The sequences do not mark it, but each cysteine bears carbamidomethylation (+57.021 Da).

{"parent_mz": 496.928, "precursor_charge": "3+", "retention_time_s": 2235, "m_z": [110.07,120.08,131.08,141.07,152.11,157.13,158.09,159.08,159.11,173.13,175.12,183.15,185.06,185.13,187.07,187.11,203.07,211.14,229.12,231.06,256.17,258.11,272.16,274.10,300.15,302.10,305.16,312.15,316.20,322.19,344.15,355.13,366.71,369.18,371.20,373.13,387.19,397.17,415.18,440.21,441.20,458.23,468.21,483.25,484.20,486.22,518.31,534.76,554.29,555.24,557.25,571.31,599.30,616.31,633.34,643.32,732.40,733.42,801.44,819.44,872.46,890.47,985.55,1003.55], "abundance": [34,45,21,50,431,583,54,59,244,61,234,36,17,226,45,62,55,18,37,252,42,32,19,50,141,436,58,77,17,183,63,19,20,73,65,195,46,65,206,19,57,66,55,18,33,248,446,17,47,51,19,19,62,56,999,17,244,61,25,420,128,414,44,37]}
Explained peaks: 120.08 -> immonium F | 131.08 -> internal AS-CO | 141.07 -> internal AS-H2O | 157.13 -> a2 | 158.09 -> y1-NH3 | 159.08 -> internal AS | 159.11 -> internal SV-CO | 175.12 -> y1 | 185.13 -> b2 | 187.07 -> internal DA | 187.11 -> internal SV | 203.07 -> internal DD-CO | 229.12 -> internal LD | 231.06 -> internal DD | 256.17 -> internal AIA | 272.16 -> a3 | 300.15 -> b3 | 302.10 -> internal DDA | 305.16 -> y2-NH3 | 312.15 -> internal DK(cr) | 322.19 -> y2 | 344.15 -> internal LDD | 366.71 -> y5^2+ | 387.19 -> a4 | 397.17 -> b4-H2O | 415.18 -> b4 | 458.23 -> a5 | 468.21 -> b5-H2O | 486.22 -> b5 | 518.31 -> y3 | 571.31 -> a6 | 599.30 -> b6 | 616.31 -> y4-NH3 | 633.34 -> y4 | 732.40 -> y5 | 819.44 -> y6 | 872.46 -> y7-H2O | 890.47 -> y7 | 985.55 -> y8-H2O | 1003.55 -> y8
Best hit: ALDDAIASVDK(cr)FR (prob. 0.99)
Modifications: crotonylation on K11; Theoretical neutral mass: 1487.7620 Da; Explained intensity: 82%; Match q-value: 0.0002; Protein: Flagellin (fliC, P04949); Protein positions: 413-425; Protein's organism: Escherichia coli; Residues the ladder does not order: A1-L2

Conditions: Biological source: Escherichia coli. Experimental condition: material: whole-cell protein; genotype: wild type; extract: crotonyl-lysine peptide enrichment. Digestion protease: trypsin. Fragmentation by HCD; spectra measured on Q Exactive.